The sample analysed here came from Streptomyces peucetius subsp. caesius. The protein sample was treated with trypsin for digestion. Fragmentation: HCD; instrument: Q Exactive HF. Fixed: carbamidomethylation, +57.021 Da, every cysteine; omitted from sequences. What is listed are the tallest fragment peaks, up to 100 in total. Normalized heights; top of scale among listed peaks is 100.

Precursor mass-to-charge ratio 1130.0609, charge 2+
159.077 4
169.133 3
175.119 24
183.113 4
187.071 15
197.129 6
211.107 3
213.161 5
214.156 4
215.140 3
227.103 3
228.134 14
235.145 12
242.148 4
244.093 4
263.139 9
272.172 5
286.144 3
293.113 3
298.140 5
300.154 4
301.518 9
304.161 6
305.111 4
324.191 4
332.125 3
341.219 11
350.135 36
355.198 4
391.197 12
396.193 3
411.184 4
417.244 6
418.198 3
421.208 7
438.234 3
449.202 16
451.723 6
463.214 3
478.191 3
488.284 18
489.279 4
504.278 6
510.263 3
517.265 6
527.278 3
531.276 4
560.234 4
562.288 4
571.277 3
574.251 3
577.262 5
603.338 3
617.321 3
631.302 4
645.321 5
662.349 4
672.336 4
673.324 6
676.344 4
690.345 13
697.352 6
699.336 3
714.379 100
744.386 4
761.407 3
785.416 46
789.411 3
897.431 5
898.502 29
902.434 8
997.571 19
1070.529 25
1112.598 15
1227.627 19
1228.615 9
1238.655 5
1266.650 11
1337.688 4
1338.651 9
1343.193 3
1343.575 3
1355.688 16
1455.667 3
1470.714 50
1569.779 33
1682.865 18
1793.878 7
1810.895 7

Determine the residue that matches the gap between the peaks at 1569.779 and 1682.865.
The spacing of 113.086 matches leucine or isoleucine (L/I), whose residue mass is 113.084.

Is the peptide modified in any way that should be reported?
No, there is none to report.

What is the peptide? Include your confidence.
GEYVQLVDQDDVLAPEALER 99%

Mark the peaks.
159.077 is a2, 175.119 is y1, 187.071 is b2, 213.161 is int(LV), 214.156 is int(QL-CO), 227.103 is int(PE), 228.134 is int(VQ), 235.145 is int(YV-CO), 242.148 is int(QL), 244.093 is int(DQ), 263.139 is int(YV), 293.113 is int(EY), 298.140 is int(APE), 304.161 is y2, 332.125 is b3-H2O, 341.219 is int(VQL), 350.135 is b3, 391.197 is int(YVQ), 417.244 is y3, 421.208 is a4, 449.202 is b4, 488.284 is y4, 504.278 is int(YVQL), 560.234 is b5-NH3, 577.262 is b5, 617.321 is y5, 662.349 is a6, 672.336 is b6-H2O, 673.324 is b6-NH3, 690.345 is b6, 697.352 is y6-NH3, 714.379 is y6, 785.416 is y7, 789.411 is b7, 898.502 is y8, 997.571 is y9, 1112.598 is y10, 1227.627 is y11, 1337.688 is y12-H2O, 1338.651 is y12-NH3, 1355.688 is y12, 1470.714 is y13, 1569.779 is y14, 1682.865 is y15, 1793.878 is y16-NH3, 1810.895 is y16

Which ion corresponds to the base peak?
The annotation at m/z 714.379 is y6, which stands for the last 6 residues (PEALER), charge 1+.

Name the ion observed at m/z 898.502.
The ion y8 gives the peak at m/z 898.502; it corresponds to the last 8 residues (LAPEALER), charge 1+.

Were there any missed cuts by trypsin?
No site was missed.